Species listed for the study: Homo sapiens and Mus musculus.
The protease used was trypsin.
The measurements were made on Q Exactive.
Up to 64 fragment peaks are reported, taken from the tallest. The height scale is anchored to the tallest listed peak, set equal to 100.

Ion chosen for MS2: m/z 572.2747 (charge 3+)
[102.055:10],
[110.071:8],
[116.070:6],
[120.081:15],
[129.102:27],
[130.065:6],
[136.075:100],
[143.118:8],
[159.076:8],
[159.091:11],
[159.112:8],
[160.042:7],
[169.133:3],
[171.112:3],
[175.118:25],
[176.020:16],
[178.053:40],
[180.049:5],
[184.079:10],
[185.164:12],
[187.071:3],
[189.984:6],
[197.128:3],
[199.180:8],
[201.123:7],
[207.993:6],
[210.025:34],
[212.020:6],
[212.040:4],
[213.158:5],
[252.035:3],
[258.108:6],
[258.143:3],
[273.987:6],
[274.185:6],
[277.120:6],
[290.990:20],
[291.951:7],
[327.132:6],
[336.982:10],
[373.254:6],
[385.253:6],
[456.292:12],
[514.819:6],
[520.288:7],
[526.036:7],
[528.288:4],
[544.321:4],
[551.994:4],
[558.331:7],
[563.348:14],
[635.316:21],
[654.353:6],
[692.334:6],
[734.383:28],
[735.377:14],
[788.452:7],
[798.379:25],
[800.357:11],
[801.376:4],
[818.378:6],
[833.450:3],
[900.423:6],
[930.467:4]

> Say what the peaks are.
[(175.118, "y1 +R"), (274.185, "y2 +V"), (373.254, "y3 +V"), (520.288, "y4 +M[+15.9949]"), (635.316, "y5 +D"), (798.379, "y6 +Y"), (258.143, "b2 +EK"), (456.292, "y4-CH4SO"), (734.383, "y6-CH4SO"), (833.450, "y7-CH4SO"), (800.357, "b6-H2O"), (102.055, "a1"), (136.075, "immonium Y")]

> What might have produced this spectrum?
#1 EKYYYAVYDM[+15.9949]VVR | secure

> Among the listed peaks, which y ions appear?
y1, y2, y3, y4, y5 and y6.